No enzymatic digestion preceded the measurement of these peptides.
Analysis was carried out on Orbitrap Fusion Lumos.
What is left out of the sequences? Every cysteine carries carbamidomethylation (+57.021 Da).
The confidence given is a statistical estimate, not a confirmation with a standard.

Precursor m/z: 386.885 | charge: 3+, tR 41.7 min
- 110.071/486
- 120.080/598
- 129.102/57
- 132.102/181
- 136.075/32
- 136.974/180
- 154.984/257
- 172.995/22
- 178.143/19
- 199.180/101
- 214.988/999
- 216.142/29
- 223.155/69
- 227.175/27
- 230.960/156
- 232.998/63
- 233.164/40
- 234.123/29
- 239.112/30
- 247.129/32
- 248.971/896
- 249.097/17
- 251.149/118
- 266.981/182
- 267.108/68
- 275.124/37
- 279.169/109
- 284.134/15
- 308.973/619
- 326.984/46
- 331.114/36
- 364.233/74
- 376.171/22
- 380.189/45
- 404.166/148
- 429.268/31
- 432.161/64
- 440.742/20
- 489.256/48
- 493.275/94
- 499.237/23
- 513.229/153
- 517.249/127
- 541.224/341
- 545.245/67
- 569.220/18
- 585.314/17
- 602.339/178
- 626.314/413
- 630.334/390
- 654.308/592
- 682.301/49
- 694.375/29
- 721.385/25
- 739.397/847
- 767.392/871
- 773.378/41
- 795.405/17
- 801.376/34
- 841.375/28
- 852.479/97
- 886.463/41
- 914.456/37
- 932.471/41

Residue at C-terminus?
L/I (leucine or isoleucine).

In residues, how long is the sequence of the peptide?
9 residues.

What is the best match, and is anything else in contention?
ILHEHHIFL
Confidence in the match: very high
Also possible: none in contention

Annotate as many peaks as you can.
mz,ion
767.39,b6
739.40,a6
120.08,immonium F
110.07,immonium H
630.33,b5
541.22,internal HEHH
132.10,y1
602.34,a5
404.17,internal HEH
517.25,internal LHEH
279.17,y2
199.18,a2
493.28,b4
364.23,b3
380.19,internal LHE
932.47,y7
914.46,y7-H2O
227.18,b2
440.74,b7²⁺
795.41,y6